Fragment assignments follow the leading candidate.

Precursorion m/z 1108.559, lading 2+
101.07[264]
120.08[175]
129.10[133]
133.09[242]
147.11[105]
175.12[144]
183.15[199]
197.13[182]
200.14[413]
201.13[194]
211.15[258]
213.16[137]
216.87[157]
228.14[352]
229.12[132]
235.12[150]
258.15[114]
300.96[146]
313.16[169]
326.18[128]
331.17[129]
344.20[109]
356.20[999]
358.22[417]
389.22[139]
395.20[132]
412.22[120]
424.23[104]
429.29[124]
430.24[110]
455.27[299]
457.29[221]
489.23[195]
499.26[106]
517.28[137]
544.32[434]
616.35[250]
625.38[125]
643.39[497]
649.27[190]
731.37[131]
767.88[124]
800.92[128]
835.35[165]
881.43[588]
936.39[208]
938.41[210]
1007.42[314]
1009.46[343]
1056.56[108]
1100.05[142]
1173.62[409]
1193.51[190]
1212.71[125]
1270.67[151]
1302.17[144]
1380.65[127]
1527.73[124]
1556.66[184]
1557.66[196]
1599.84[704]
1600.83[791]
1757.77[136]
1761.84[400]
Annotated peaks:
147.11	y1 +K
389.22	y3 +NQ
517.28	y4 +Q
616.35	y5 +V
731.37	y6 +D
1380.65	y11
1527.73	y12 +F
1761.84	y14 +PH
881.43	y14^2
228.14	b2 +NI
356.20	b3 +Q
455.27	b4 +V
129.10	y1-H2O
258.15	y2-NH3
200.14	a2
1100.05	precursor-NH3^2
101.07	imm. Q
120.08	imm. F
Best candidate: NIQVPHFLEEMFDVQNQK, probability 99%
Matched intensity: 33%; Cleavages seen: 10 of 17; Neutral mass: 2215.103 Da; Residues whose order the peaks leave open: N1-I2, P5-H6, L8-F12, N16-Q17

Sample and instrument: The proteins underwent trypsin digestion. Spectra were acquired by HCD fragmentation; the instrument was Q Exactive HF-X.